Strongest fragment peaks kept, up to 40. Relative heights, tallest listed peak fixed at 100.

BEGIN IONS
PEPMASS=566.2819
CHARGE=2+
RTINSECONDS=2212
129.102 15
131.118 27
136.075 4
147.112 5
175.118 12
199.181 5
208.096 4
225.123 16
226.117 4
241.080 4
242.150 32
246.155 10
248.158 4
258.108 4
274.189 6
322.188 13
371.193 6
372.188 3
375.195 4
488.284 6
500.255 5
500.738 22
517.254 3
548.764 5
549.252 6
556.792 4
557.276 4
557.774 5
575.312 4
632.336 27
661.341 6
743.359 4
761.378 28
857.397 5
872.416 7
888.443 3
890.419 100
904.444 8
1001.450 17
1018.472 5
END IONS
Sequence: LQEEGSLEAR (high, 99%)
Elemental formula: C46H78N14O19; Calculated mass: 1130.5568 Da; Explained intensity: 70%; Cleavages seen: 9 of 9; Neutral mass: 1130.549 Da; Order not fixed by the main ion series: none
Annotation: 175.12 is y1, 225.12 is b2-NH3, 242.15 is b2, 246.16 is y2, 258.11 is internal QE, 371.19 is b3, 372.19 is y7-H2O^2+, 375.20 is y3, 488.28 is y4, 500.74 is y9-H2O^2+, 557.28 is precursor-H2O^2+, 557.77 is precursor-NH3^2+, 575.31 is y5, 632.34 is y6, 743.36 is y7-H2O, 761.38 is y7, 872.42 is y8-H2O, 890.42 is y8, 1001.45 is y9-NH3, 1018.47 is y9

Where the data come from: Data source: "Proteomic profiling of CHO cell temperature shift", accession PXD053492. Species sampled: Cricetulus griseus. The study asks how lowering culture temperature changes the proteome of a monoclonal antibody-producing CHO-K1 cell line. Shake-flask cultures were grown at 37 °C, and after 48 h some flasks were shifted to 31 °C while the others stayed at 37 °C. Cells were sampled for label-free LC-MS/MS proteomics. Sample details: strain: CHO-K1 (monoclonal antibody producing); material: cells; medium: SFM-II; treatment: temperature shift to 31 °C. The enzyme used for digestion was trypsin. The peptide ions were fragmented by HCD; the mass spectrometer was Orbitrap Eclipse.